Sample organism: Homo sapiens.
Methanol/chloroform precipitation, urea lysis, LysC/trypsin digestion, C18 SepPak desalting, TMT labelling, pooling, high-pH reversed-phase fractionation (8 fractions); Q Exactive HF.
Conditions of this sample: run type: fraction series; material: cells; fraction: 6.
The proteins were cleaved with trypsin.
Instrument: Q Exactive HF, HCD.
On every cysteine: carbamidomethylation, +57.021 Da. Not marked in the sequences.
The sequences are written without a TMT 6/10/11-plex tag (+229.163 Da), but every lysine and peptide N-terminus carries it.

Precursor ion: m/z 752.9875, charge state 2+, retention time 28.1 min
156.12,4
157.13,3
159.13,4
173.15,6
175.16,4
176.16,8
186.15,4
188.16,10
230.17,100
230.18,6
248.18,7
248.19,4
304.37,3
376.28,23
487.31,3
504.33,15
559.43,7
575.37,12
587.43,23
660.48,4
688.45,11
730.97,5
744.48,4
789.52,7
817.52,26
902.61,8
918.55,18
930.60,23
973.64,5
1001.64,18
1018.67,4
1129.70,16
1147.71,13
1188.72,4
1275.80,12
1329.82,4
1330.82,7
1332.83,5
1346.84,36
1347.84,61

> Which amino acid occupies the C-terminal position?
K (lysine).

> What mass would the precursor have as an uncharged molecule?
In daltons, 1503.960, from (m/z − 1.00728) × 2.

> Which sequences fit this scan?
KTELAQK (prob. 0.99)

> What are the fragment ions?
tag ion 230.17 | y1 376.28 | y2-17 487.31 | y2 504.33 | a1 559.43 | y3 575.37 | b1 587.43 | a2 660.48 | y4 688.45 | parent-17(2+) 744.48 | a3 789.52 | b3 817.52 | a4 902.61 | y6 918.55 | b4 930.60 | a5 973.64 | b5 1001.64 | b6 1129.70

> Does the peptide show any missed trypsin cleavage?
1, located after K1.

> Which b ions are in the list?
b1, b3, b4, b5 and b6.

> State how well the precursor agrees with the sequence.
The m/z calculates to 752.9869, so the error is +0.8 ppm.

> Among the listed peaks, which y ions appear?
y1, y2, y3, y4 and y6.